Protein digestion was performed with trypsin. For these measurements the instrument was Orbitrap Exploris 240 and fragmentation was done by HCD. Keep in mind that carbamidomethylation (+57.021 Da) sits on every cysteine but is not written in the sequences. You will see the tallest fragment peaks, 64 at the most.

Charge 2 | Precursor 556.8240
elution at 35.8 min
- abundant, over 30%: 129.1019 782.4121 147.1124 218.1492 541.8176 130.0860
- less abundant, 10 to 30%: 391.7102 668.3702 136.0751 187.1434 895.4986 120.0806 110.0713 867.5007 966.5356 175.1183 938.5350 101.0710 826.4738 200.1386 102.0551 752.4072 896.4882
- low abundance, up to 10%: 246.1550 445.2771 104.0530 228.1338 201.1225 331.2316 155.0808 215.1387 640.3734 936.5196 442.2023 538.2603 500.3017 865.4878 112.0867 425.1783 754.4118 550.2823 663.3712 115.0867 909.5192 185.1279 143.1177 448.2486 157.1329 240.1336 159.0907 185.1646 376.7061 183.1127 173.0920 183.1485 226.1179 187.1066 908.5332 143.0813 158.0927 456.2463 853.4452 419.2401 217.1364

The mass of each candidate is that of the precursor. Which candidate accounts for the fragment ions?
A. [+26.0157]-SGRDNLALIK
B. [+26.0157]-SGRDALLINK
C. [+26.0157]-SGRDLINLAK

C, i.e. [+26.0157]-SGRDLINLAK. The b and y ions that match come to 5 for A, 4 for B and 12 for C.

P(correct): 85%
Peak labels:
* 147.1124 = y1
* 218.1492 = y2
* 331.2316 = y3
* 445.2771 = y4
* 500.3017 = y9^2
* 442.2023 = b4
* 668.3702 = b6
* 782.4121 = b7
* 391.7102 = b7^2
* 895.4986 = b8
* 448.2486 = b8^2
* 966.5356 = b9
* 129.1019 = y1-18
* 130.0860 = y1-17
* 200.1386 = y2-18
* 201.1225 = y2-17
* 425.1783 = b4-17
* 538.2603 = b5-17
* 143.0813 = a2
* 640.3734 = a6
* 867.5007 = a8
* 938.5350 = a9
* 157.1329 = int LA-28
* 185.1279 = int LA
* 228.1338 = int IN
* 456.2463 = int DLIN
* 112.0867 = immonium R-17